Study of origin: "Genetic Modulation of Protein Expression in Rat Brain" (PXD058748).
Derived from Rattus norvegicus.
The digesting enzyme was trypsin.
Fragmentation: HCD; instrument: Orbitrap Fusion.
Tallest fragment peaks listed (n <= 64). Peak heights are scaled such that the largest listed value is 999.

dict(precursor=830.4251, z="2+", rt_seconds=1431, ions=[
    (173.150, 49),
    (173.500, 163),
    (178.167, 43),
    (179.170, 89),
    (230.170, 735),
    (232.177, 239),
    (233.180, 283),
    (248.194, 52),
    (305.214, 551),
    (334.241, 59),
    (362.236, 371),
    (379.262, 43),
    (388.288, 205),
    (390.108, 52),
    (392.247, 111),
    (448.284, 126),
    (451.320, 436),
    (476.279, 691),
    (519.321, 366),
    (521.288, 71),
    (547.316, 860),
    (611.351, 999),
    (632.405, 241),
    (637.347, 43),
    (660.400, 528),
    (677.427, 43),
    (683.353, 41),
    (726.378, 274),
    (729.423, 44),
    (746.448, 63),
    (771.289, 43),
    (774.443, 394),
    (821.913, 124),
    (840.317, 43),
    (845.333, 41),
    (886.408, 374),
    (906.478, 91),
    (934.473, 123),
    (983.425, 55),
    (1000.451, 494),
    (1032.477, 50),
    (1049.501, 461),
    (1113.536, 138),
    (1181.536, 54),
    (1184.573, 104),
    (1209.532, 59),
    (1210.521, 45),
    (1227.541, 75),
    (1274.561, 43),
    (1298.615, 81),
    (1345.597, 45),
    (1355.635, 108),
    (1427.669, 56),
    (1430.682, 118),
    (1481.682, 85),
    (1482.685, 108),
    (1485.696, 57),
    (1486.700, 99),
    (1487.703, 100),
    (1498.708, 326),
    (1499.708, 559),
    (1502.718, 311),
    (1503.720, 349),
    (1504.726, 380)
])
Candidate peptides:
1. [+304.2071]-GNALNC[+57.0215]DC[+57.0215]K[+304.2071], probability 0.99
Mods: a TMTpro tag on the N-terminus, carbamidomethylation on C6, carbamidomethylation on C8 and a TMTpro tag on K9
Elemental formula: C55[13C]14H116N16[15N]4O22S2
Calculated monoisotopic mass: 1658.8366 Da
Precursor error: -0.5 ppm
Explained intensity: 61%
Bond coverage: 8 of 8
Annotation: 305.21 [tag ion], 334.24 [a(1)], 362.24 [b(1)], 390.11 [internal NC[+57.0215]D], 448.28 [a(2)], 451.32 [y(1)], 476.28 [b(2)], 519.32 [a(3)], 547.32 [b(3)], 611.35 [y(2)], 632.41 [a(4)], 660.40 [b(4)], 726.38 [y(3)], 746.45 [a(5)], 774.44 [b(5)], 821.91 [precursor-NH3++], 886.41 [y(4)], 906.48 [a(6)], 934.47 [b(6)], 983.43 [y(5)-NH3], 1000.45 [y(5)], 1032.48 [b(7)-NH3], 1049.50 [b(7)], 1113.54 [y(6)], 1181.54 [a(8)], 1184.57 [y(7)], 1209.53 [b(8)], 1298.62 [y(8)]